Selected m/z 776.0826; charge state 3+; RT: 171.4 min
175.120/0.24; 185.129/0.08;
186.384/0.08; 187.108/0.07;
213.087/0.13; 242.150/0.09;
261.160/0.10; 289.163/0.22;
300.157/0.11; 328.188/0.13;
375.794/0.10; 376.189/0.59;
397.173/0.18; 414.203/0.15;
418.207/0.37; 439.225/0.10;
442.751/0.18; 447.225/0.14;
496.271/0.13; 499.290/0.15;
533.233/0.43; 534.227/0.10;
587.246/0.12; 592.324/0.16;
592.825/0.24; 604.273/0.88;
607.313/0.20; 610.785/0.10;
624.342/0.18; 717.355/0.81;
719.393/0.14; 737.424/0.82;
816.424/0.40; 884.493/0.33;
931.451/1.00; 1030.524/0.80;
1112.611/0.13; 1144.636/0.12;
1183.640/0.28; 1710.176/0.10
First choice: QLD(cam)PLIFLDALVDVLADENR
Probability: 65%
Alternative assignments: (cam)-QLDPLIFLDALVDVLADENR (prob. 25%)
Peaks accounted for (first sequence): y1 at 175.12 | internal AL at 185.13 | b2 at 242.15 | internal IF at 261.16 | y2 at 289.16 | internal LDA at 300.16 | internal LVD at 328.19 | internal FLD at 376.19 | b3-NH3 at 397.17 | b3 at 414.20 | y3 at 418.21 | internal FLDA at 447.23 | y4 at 533.23 | y5-NH3 at 587.25 | y5 at 604.27 | b5-NH3 at 607.31 | b5 at 624.34 | y6 at 717.36 | b6 at 737.42 | y7 at 816.42 | b7 at 884.49 | y8 at 931.45 | y9 at 1030.52 | b9 at 1112.61 | b10 at 1183.64

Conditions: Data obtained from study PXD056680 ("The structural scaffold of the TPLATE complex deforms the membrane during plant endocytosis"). This sample is of Arabidopsis thaliana origin. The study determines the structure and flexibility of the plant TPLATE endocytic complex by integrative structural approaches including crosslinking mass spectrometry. Protease for the digest: trypsin.